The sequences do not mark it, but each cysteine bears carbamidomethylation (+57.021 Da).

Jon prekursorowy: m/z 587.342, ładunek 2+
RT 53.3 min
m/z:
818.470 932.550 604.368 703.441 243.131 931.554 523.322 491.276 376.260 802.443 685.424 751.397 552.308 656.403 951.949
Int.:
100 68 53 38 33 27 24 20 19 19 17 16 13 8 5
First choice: ELLDVIDKTK [99%]
Mods: none
Molecular formula: C52H92N12O18
Calculated monoisotopic mass: 1172.6653 Da
Intensity explained: 70%
Source protein: Isoprenyl transferase (SAMN05444388_101221, A0A1M5G227)
Location: 118-127
Organism: Flavobacterium johnsoniae
Peaks accounted for: {"y3": 376.260, "y4": 491.276, "y5": 604.368, "y6": 703.441, "y7": 818.470, "y8": 931.554, "b2": 243.131, "y6-H2O": 685.424, "b5-H2O": 552.308}

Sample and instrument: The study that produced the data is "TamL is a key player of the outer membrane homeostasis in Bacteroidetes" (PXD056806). The sample comes from Flavobacterium johnsoniae. Conditions of this sample: medium: CYE medium. Protein cleavage by trypsin. For these measurements the instrument was timsTOF Pro.